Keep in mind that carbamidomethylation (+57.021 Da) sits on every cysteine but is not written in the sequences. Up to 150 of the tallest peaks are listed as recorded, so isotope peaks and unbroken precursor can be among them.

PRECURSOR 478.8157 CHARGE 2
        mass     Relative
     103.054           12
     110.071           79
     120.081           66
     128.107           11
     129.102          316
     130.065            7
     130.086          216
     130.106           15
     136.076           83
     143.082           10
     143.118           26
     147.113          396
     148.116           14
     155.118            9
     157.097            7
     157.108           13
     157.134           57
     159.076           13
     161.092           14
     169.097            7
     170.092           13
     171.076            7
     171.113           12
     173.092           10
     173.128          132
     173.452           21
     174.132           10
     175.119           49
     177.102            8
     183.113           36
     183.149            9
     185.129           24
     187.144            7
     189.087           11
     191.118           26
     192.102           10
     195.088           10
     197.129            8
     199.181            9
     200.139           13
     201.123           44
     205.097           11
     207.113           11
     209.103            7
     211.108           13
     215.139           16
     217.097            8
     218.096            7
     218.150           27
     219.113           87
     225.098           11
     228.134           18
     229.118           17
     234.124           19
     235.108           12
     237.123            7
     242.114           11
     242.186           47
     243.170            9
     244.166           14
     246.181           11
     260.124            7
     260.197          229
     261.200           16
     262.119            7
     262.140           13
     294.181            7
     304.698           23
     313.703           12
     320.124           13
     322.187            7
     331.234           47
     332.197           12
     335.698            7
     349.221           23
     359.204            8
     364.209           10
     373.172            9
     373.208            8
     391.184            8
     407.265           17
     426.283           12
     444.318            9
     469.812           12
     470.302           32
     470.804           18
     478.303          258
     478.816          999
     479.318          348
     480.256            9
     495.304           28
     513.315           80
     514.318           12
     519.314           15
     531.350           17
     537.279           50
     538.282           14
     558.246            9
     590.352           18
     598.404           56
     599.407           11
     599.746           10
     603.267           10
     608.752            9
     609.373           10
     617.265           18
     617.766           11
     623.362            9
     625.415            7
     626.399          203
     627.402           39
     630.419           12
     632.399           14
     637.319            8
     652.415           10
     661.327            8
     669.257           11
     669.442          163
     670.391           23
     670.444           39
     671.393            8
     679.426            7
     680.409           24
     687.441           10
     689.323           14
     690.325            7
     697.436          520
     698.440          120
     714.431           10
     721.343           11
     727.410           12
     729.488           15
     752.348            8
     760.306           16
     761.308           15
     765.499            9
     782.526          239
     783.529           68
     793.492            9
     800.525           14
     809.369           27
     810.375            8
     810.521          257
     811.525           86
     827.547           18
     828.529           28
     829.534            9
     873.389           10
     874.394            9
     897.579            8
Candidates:
1) RLGVSLALK, 99%
Bonds covered: 8 of 8 | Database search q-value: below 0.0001 | From protein: Small ribosomal subunit protein uS4 (rpsD, A0AA86E0M6) | Measured neutral mass: 955.617 Da | Order taken from the database: none
Fragment annotation: 478.816 parent++; 697.436 b7+; 147.113 y1+; 479.318 parent++ 13C; 129.102 y1-H2O+; 810.521 b8+; 782.526 a8+; 260.197 y2+; 130.086 y1-NH3+; 626.399 b6+; 669.442 a7+; 173.128 SL-CO internal; 698.440 b7+ 13C; 811.525 b8+ 13C; 513.315 b5+; 783.529 a8+ 13C; 157.134 LA-CO internal; 598.404 a6+; 331.234 y3+; 242.186 y2-H2O+; 201.123 SL internal; 670.444 a7+ 13C; 627.402 b6+ 13C; 183.113 SL-H2O internal; 470.302 parent-NH3++; 495.304 b5-H2O+; 143.118 LG-CO internal; 680.409 b7-NH3+; 185.129 LA internal; 349.221 b7++; 304.698 b6-H2O++; 470.804 parent-NH3++ 13C; 531.350 y5+; 261.200 y2+ 13C; 130.106 y1-H2O+ 13C; 148.116 y1+ 13C; 800.525 y8+; 171.113 LG internal; 469.812 parent-H2O++; 630.419 y6+; 514.318 b5+ 13C; 426.283 b4+; 313.703 b6++; 599.407 a6+ 13C; 174.132 SL-CO internal 13C; 687.441 y7+; 609.373 b6-NH3+; 793.492 b8-NH3+; 444.318 y4+; 243.170 y2-NH3+; 157.097 GV internal; 679.426 b7-H2O+

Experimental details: Species listed for the study: Sulfurospirillum multivorans and Sulfurospirillum cavolei NBRC 109482. Conditions of this sample: material: cells; extract: crude extract, short SDS gel cleanup. Proteins were digested with trypsin. For these measurements the instrument was Orbitrap Fusion and fragmentation was done by HCD.